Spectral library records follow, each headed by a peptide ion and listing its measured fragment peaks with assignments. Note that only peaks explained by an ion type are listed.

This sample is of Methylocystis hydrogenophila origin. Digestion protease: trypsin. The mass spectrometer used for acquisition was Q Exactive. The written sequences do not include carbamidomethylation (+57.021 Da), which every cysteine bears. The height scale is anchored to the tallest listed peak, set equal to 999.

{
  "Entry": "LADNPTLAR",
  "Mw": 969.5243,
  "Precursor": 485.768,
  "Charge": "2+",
  "mz_values": [70.066, 86.097, 157.134, 175.119, 185.128, 230.077, 246.157, 279.174, 300.155, 359.239, 460.288, 557.341, 671.384, 769.388, 786.410, 857.448],
  "intensity_values": [140, 999, 246, 127, 164, 31, 55, 97, 52, 27, 37, 308, 132, 24, 225, 105],
  "ann": ["imm P", "imm L/I", "a2", "y1", "b2", "DN internal", "y2", "y5(2+)", "b3", "y3", "y4", "y5", "y6", "y7-17", "y7", "y8"]
}
Assignment confidence: 99%

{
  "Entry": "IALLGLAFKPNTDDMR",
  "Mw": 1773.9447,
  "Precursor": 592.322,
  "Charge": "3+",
  "mz_values": [143.118, 157.134, 171.113, 175.119, 185.129, 199.181, 227.175, 242.150, 276.171, 284.198, 298.213, 306.160, 355.235, 389.217, 421.186, 424.682, 440.324, 468.322, 488.730, 543.207, 562.267, 597.781, 637.267, 654.325, 682.835, 739.379, 751.300, 795.920, 848.357, 976.452, 1123.523, 1194.550, 1364.657],
  "intensity_values": [63, 234, 65, 87, 562, 109, 43, 233, 151, 93, 297, 470, 96, 67, 59, 49, 39, 41, 144, 18, 50, 100, 15, 70, 366, 195, 15, 110, 999, 155, 128, 85, 17],
  "ann": ["LG-28 internal", "a2", "LG internal", "y1", "b2", "LL-28 internal", "LL internal", "GLA internal", "FK internal", "LLG internal", "b3", "y2", "ALLG internal", "GLAF internal", "y3", "y7(2+)", "a5", "b5", "y8(2+)", "PNTDD internal", "y9(2+)", "y10(2+)", "y5", "y11(2+)", "y12(2+)", "y13(2+)", "y6", "y14(2+)", "y7", "y8", "y9", "y10", "y12"]
}
Assignment confidence: 99%

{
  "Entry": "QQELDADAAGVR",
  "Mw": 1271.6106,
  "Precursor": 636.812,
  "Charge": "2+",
  "mz_values": [88.040, 101.071, 102.055, 129.066, 175.119, 239.114, 240.098, 257.125, 331.209, 368.157, 369.140, 386.168, 402.246, 473.284, 482.224, 563.779, 588.311, 596.269, 597.250, 627.807, 659.348, 774.374, 782.331, 887.458, 998.495, 1016.500],
  "intensity_values": [49, 150, 80, 168, 161, 214, 593, 106, 90, 135, 460, 48, 109, 388, 52, 47, 240, 83, 51, 999, 460, 730, 57, 375, 55, 474],
  "ann": ["imm D", "a1", "imm E", "AG internal", "y1", "b2-18", "b2-17", "b2", "y3", "b3-18", "b3-17", "b3", "y4", "y5", "b4-17", "y11-18(2+)", "y6", "b5-18", "b5-17", "prec-18(2+)", "y7", "y8", "b7-18", "y9", "y10-18", "y10"]
}
Assignment confidence: 99%

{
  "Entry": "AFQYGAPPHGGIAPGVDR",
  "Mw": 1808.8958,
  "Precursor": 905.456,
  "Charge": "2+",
  "mz_values": [136.077, 157.135, 175.119, 185.129, 191.118, 219.113, 276.135, 292.131, 347.172, 489.760, 510.232, 529.282, 538.286, 543.289, 567.257, 586.813, 610.298, 614.325, 622.336, 638.293, 650.843, 732.375, 784.433, 787.393, 787.893, 796.403, 841.453, 896.949, 969.462, 978.512, 1075.567, 1155.590, 1172.618, 1196.587, 1243.647, 1267.619, 1300.682, 1463.734],
  "intensity_values": [23, 28, 110, 39, 48, 58, 37, 30, 121, 139, 40, 28, 51, 161, 47, 999, 33, 84, 40, 69, 36, 92, 58, 29, 74, 41, 171, 34, 42, 53, 170, 26, 681, 33, 48, 68, 159, 83],
  "ann": ["imm Y", "IA-28 internal", "y1", "IA internal", "a2", "b2", "FQ internal", "QY internal", "b3", "y10(2+)", "b4", "y11-18(2+)", "y11(2+)", "y5", "b5", "y12(2+)", "a6", "y6", "y13(2+)", "b6", "y14(2+)", "y15(2+)", "y8", "y16-18(2+)", "y16-17(2+)", "y16(2+)", "y9", "prec-17(2+)", "b9", "y10", "y11", "y12-17", "y12", "b12", "y13", "b13", "y14", "y15"]
}
Assignment confidence: 99%

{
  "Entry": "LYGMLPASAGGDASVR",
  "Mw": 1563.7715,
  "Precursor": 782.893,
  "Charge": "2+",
  "mz_values": [136.076, 141.104, 169.099, 175.119, 189.071, 221.094, 249.160, 277.154, 302.153, 334.176, 352.133, 432.258, 437.222, 465.217, 494.247, 550.305, 550.789, 578.300, 661.327, 732.365, 819.394, 890.435, 969.477, 987.485, 1100.572, 1288.629],
  "intensity_values": [90, 23, 23, 56, 27, 22, 95, 53, 83, 266, 101, 139, 99, 112, 117, 84, 43, 20, 79, 45, 93, 50, 19, 999, 102, 80],
  "ann": ["imm Y", "PA-28 internal", "PA internal", "y1", "GM internal", "YG internal", "a2", "b2", "GML internal", "b3", "YGM internal", "y4", "a4", "b4", "y11(2+)", "a5", "y12(2+)", "b5", "y7", "y8", "y9", "y10", "y11-18", "y11", "y12", "y14"]
}
Assignment confidence: 99%